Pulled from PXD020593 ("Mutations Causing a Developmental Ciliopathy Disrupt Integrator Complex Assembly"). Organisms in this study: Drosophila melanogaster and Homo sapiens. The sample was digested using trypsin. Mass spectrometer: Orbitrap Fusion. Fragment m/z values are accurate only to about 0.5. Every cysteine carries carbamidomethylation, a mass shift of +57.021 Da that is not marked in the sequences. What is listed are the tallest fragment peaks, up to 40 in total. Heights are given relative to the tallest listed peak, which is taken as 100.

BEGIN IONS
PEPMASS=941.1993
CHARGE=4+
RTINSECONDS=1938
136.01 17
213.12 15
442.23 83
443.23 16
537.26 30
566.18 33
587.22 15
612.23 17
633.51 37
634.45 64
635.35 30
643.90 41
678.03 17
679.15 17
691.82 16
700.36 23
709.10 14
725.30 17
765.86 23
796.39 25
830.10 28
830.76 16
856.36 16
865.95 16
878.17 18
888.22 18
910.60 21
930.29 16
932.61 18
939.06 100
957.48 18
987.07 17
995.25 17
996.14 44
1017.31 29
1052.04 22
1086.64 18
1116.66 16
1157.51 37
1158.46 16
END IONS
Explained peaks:
| m/z | ion |
|---|---|
| 136.01 | immonium Y |
| 566.18 | y5 |
| 643.90 | b11++ or b5 |
| 679.15 | y6 |
| 700.36 | b12++ |
| 765.86 | b13++ |
| 830.10 | b14++ |
| 878.17 | y8 |
| 910.60 | y16++ |
| 939.06 | y17++ |
| 995.25 | y18++ |
| 1052.04 | y19++ |
| 1086.64 | b19++ |
| 1116.66 | y20++ |
| 1157.51 | y10-H2O |
| 1158.46 | y10-H2O M+1 |
ID: NPEFRPPIYDGLMELLGDNQSAECHQAIGQYAK, 90%
Formula: C164H249N45O53S2
Monoisotopic mass: 3760.7614 Da
Matched intensity: 42%
Residues the ladder does not order: N1-L12, D18-N19, Q20-H25, Q26-A27, G29-K33